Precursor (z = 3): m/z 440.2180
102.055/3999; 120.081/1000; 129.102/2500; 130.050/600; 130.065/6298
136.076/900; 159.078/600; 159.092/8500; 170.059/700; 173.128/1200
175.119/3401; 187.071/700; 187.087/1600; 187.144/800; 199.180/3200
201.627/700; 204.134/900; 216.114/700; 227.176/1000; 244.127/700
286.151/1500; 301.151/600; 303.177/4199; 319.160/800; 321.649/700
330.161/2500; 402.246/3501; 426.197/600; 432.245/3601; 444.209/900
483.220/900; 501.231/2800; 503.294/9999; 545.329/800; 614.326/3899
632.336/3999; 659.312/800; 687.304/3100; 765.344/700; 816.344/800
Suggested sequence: KDAEGWETVQR, probability 0.99
Modifications: none | Error: +0.6 ppm | Explained intensity: 63% | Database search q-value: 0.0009 | Species: Mus musculus | Precursor neutral mass: 1317.632 Da | Order taken from the database: K1-D2, A3-E4
Fragment matches:
y4+ 503.294
immonium W 159.092
y2+ 303.177
immonium E 102.055
y5+ 632.336
y5-H2O+ 614.326
y3+ 402.246
y1+ 175.119
b6+ 687.304
b5+ 501.231
y2-NH3+ 286.151
b4+ 444.209
b5-H2O+ 483.220
a6+ 659.312
int DA 187.071
y3++ 201.627
b2+ 244.127
int DA-CO 159.078
b4-H2O+ 426.197

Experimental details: The sample was taken from Mus musculus. Sample details: material: brain. Digestion enzyme: trypsin. Measured on Q Exactive.